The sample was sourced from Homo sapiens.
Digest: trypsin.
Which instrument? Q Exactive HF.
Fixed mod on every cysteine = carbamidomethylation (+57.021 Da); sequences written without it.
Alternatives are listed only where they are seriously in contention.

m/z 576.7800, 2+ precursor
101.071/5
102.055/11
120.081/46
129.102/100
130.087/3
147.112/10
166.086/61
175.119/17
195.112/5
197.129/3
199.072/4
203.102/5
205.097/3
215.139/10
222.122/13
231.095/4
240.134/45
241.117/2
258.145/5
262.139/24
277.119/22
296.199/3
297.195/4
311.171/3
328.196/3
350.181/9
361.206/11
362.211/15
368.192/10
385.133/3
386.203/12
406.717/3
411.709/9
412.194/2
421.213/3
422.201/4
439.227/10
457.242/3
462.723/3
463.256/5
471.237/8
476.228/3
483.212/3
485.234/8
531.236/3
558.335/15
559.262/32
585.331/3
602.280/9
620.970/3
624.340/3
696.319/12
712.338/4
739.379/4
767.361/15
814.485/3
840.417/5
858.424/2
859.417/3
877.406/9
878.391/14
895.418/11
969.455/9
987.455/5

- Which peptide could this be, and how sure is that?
  EKQAKGDTEF, 99%

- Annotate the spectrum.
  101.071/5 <immonium Q>
102.055/11 <a1>
120.081/46 <immonium F>
129.102/100 <n/a>
130.087/3 <n/a>
147.112/10 <n/a>
166.086/61 <y1>
175.119/17 <n/a>
195.112/5 <n/a>
197.129/3 <n/a>
199.072/4 <n/a>
203.102/5 <internal TE-CO>
205.097/3 <n/a>
215.139/10 <n/a>
222.122/13 <n/a>
231.095/4 <internal TE>
240.134/45 <b2-H2O>
241.117/2 <b2-NH3>
258.145/5 <b2>
262.139/24 <n/a>
277.119/22 <y2-H2O>
296.199/3 <n/a>
297.195/4 <n/a>
311.171/3 <n/a>
328.196/3 <internal KQA>
350.181/9 <n/a>
361.206/11 <n/a>
362.211/15 <n/a>
368.192/10 <b3-H2O>
385.133/3 <n/a>
386.203/12 <b3>
406.717/3 <n/a>
411.709/9 <n/a>
412.194/2 <n/a>
421.213/3 <b8-NH3^2+>
422.201/4 <n/a>
439.227/10 <b4-H2O>
457.242/3 <b4>
462.723/3 <n/a>
463.256/5 <n/a>
471.237/8 <n/a>
476.228/3 <n/a>
483.212/3 <n/a>
485.234/8 <b9-H2O^2+>
531.236/3 <n/a>
558.335/15 <n/a>
559.262/32 <n/a>
585.331/3 <b5>
602.280/9 <n/a>
620.970/3 <n/a>
624.340/3 <b6-H2O>
696.319/12 <y6>
712.338/4 <n/a>
739.379/4 <b7-H2O>
767.361/15 <y7>
814.485/3 <n/a>
840.417/5 <b8-H2O>
858.424/2 <b8>
859.417/3 <n/a>
877.406/9 <y8-H2O>
878.391/14 <y8-NH3>
895.418/11 <y8>
969.455/9 <b9-H2O>
987.455/5 <b9>

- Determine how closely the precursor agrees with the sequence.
  The error is -0.4 ppm, given a calculated m/z of 576.7802.

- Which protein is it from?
  Calcyclin-binding protein (CACYBP, Q9HB71), residues 219 to 228.

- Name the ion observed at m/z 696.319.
  m/z 696.319 is y6: the last 6 residues (KGDTEF), charge 1+.

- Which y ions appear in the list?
  y1, y6, y7 and y8.